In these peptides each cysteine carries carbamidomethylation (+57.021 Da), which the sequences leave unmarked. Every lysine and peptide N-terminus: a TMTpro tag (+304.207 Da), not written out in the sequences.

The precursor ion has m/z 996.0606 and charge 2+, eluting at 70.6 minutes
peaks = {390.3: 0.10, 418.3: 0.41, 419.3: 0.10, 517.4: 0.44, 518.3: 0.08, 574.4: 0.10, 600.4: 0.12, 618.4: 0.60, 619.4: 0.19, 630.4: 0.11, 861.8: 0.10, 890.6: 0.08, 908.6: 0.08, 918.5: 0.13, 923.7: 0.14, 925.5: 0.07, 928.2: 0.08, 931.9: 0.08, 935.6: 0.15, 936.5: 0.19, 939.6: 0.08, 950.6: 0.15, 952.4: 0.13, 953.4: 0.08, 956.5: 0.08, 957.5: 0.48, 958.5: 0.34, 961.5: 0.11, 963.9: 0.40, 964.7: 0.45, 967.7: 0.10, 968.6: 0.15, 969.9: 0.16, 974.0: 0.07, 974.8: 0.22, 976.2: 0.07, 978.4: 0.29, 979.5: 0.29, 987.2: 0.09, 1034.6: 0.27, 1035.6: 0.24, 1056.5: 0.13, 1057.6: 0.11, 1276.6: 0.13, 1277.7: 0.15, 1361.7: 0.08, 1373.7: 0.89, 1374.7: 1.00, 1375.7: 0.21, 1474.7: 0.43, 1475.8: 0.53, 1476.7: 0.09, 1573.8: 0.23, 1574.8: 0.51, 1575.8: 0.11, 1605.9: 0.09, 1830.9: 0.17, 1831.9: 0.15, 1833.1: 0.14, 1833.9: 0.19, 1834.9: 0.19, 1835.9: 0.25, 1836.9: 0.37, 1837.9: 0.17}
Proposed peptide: LVTPGYVPTEQDVLR
Confidence: firm, 99%
Formula: C84[13C]7H148N20[15N]2O27
Cleavages seen: 7 of 14
Source protein: Guanine nucleotide-binding protein G(t) subunit alpha-1 (GNAT1, P11488)
Assignments:
* 390.3 = a1
* 418.3 = b1
* 419.3 = b1 iso1
* 517.4 = b2
* 518.3 = b2 iso1
* 600.4 = b3-H2O
* 618.4 = b3
* 619.4 = b3 iso1
* 630.4 = y5
* 918.5 = b6-NH3
* 935.6 = b6
* 957.5 = y8
* 958.5 = y8 iso1
* 987.2 = precursor-H2O^2+
* 1034.6 = b7
* 1056.5 = y9
* 1276.6 = y11
* 1361.7 = b10
* 1373.7 = y12
* 1474.7 = y13
* 1573.8 = y14

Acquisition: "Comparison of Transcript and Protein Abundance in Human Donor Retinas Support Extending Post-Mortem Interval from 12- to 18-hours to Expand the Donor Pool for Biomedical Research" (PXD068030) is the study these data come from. The sample material stems from Homo sapiens. The sample: material: retina (macular punch inferior to fovea); mixed in multiplex: post-mortem interval 12 h and 18 h, 7 donors; fraction: high pH fraction 32% acetonitrile. The digestion used trypsin. The mass spectrometer used was Orbitrap Eclipse, with CID as the fragmentation method. Fragment masses are of low resolution, good to about 0.5 m/z.